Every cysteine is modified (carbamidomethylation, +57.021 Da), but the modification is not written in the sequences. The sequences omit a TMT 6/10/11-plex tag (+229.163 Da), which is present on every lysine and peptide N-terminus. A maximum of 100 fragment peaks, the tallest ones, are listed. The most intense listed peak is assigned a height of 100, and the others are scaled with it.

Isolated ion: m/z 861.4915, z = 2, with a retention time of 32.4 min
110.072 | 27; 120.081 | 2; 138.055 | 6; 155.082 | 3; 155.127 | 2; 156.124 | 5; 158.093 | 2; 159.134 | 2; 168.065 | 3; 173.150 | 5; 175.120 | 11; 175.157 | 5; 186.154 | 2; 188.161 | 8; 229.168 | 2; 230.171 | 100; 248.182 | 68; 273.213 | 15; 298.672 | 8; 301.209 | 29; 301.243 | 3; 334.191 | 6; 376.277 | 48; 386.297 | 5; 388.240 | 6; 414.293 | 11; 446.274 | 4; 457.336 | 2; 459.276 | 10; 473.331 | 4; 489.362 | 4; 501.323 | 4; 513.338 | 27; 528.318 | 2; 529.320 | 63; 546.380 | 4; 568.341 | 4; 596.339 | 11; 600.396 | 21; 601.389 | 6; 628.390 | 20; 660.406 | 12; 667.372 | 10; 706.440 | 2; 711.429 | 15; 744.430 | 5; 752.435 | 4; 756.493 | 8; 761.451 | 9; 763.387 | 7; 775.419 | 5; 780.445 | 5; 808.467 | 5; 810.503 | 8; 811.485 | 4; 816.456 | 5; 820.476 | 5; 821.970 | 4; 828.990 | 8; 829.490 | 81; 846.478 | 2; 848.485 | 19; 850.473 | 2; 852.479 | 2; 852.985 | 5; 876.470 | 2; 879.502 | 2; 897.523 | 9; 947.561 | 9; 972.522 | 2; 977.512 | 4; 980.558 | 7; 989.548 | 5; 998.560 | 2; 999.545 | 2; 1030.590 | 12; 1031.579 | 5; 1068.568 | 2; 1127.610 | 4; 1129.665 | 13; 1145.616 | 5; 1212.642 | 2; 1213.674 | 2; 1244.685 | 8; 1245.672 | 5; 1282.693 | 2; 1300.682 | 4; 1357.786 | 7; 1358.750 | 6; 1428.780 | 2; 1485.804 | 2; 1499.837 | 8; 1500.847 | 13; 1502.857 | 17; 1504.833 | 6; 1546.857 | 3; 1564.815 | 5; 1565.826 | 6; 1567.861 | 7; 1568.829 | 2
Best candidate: ALDVM[Oxidation]VSTFHK
Probability correct: 99%
Measured neutral mass: 1720.968 Da
Explained peaks: y1 at 376.277, y2 at 513.338, y3 at 660.406, y4 at 761.451, y5 at 848.485, y6 at 947.561, b1 at 301.209, b2 at 414.293, b3 at 529.320, b4 at 628.390, b5 at 775.419, y4-NH3 at 744.430, y7-CH4SO at 1030.590, y8-CH4SO at 1129.665, y9-CH4SO at 1244.685, b5-CH4SO at 711.429, b7-CH4SO at 897.523, a1 at 273.213, a2 at 386.297, a3 at 501.323, a4 at 600.396, precursor-CH4SO^2 at 829.490, precursor-H2O^2 at 852.479, precursor-NH3^2 at 852.985, imm. H at 110.072, imm. F at 120.081, cleaved tag at 230.171

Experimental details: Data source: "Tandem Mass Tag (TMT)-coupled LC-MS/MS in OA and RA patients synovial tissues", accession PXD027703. Sample origin: Homo sapiens. Experimental condition: run type: fraction series; material: synovial tissue; mixed groups: rheumatoid arthritis pools and osteoarthritis pools; extract: high pH reversed-phase peptide fraction. enzyme=trypsin. Note that the data were acquired on Q Exactive with HCD fragmentation.